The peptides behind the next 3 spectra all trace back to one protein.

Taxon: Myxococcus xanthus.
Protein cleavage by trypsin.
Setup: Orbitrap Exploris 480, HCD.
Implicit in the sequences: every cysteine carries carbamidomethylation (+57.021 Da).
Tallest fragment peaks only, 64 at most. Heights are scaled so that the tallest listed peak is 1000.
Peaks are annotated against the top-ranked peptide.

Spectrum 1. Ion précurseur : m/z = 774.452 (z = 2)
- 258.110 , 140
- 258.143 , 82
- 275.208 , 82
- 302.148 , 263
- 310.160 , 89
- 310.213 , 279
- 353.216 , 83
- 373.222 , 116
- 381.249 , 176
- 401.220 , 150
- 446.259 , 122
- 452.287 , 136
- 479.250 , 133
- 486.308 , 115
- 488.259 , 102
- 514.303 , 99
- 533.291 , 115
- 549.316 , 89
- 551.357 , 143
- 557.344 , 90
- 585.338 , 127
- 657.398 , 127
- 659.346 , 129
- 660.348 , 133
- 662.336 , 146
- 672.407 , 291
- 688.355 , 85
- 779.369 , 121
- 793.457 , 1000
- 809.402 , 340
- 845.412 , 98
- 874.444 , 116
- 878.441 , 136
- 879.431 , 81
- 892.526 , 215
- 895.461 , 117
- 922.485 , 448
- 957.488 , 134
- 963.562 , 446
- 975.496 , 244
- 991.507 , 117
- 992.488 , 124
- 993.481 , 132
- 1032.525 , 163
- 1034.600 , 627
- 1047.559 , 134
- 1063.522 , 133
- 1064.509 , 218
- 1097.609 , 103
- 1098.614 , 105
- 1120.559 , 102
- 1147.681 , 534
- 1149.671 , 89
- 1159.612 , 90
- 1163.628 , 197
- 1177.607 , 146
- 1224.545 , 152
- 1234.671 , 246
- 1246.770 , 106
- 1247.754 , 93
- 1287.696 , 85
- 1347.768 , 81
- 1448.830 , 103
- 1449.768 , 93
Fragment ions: 446.259 y4+, 793.457 y7+, 892.526 y8+, 963.562 y9+, 1034.600 y10+, 1147.681 y11+, 672.407 y13++, 302.148 b3+, 401.220 b4+, 514.303 b5+, 585.338 b6+, 373.222 a4+, 486.308 a5+, 557.344 a6+, 310.213 internal-PVL, 381.249 internal-PVLA, 452.287 internal-PVLAA, 551.357 internal-PVLAAV
Top candidate: GFPVLAAVPHIIEGK (firm, 99%)

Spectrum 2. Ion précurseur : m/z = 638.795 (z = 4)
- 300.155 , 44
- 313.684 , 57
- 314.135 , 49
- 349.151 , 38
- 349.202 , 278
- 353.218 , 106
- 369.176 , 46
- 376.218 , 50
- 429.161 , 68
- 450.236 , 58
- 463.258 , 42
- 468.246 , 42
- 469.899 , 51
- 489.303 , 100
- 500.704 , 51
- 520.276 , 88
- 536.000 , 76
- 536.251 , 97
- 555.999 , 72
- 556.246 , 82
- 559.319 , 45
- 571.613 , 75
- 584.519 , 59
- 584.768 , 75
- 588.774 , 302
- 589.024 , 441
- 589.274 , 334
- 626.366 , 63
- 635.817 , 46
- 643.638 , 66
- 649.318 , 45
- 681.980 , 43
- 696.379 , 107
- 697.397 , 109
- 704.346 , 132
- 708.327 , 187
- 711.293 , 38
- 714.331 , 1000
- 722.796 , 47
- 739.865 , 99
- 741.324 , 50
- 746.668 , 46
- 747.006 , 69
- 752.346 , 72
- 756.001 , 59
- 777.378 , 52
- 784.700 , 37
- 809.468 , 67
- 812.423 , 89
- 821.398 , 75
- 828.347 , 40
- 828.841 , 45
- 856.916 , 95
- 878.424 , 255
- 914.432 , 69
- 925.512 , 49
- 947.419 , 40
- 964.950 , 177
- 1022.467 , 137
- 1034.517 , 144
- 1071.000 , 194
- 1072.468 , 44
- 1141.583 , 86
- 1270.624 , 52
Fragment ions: 376.218 y3+, 489.303 y4+, 626.366 y5+, 313.684 y5++, 697.397 y6+, 349.202 y6++, 812.423 y7+, 925.512 y8+, 463.258 y8++, 1141.583 y10+, 1270.624 y11+, 635.817 y11++, 704.346 y12++, 469.899 y12+++, 739.865 y13++, 821.398 y14++, 856.916 y15++, 571.613 y15+++, 914.432 y16++, 964.950 y17++, 643.638 y17+++, 1022.467 y18++, 681.980 y18+++, 1071.000 y19++, 714.331 y19+++, 752.346 y20+++, 784.700 y21+++, 588.774 y21++++, 300.155 internal-LDA, 314.135 internal-PDT, 429.161 internal-PDTD, 589.024 y21++++ isotope, 589.274 y21++++ 2nd isotope
Top candidate: EAPNPDTDAYAHESELDAHLQTK (firm, 99%)

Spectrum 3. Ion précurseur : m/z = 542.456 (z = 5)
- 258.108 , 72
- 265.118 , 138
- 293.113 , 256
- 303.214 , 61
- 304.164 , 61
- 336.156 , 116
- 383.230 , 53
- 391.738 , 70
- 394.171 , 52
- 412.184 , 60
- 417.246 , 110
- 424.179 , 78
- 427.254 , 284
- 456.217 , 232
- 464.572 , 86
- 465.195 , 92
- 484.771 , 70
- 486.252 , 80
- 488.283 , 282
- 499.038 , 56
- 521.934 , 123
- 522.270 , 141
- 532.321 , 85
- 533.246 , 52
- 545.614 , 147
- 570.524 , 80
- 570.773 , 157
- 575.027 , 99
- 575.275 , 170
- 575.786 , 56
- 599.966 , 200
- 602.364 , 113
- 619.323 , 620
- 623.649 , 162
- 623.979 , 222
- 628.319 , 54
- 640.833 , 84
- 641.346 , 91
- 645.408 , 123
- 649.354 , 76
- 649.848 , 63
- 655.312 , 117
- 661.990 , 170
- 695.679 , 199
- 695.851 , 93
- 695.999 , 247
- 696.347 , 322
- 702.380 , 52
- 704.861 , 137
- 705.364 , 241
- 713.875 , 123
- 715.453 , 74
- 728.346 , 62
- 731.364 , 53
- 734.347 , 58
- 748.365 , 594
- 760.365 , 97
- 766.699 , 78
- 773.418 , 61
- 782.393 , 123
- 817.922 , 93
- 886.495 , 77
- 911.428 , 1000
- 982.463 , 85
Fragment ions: 303.214 y2+, 532.321 y4+, 645.408 y5+, 391.738 y6++, 427.254 y7++, 484.771 y8++, 649.354 y11++, 713.875 y12++, 782.393 y13++, 521.934 y13+++, 817.922 y14++, 545.614 y14+++, 599.966 y15+++, 623.649 y16+++, 661.990 y17+++, 695.679 y18+++, 412.184 b4+, 640.833 y11-NH3++, 704.861 y12-H2O++, 705.364 y12-NH3++, 394.171 b4-H2O+, 522.270 y13+++ isotope, 623.979 y16+++ isotope
Top candidate: EAPNPDTDAYAHESELDAHLQTKR (firm, 99%)

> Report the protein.
NADH-quinone oxidoreductase subunit D (nuoD, Q1D8S7).

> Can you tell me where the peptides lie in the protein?
EAPNPDTDAYAHESELDAHLQTK (8-30), EAPNPDTDAYAHESELDAHLQTKR (8-31), GFPVLAAVPHIIEGK (380-394).

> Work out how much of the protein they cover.
Coverage = 39/415 residues = 9%.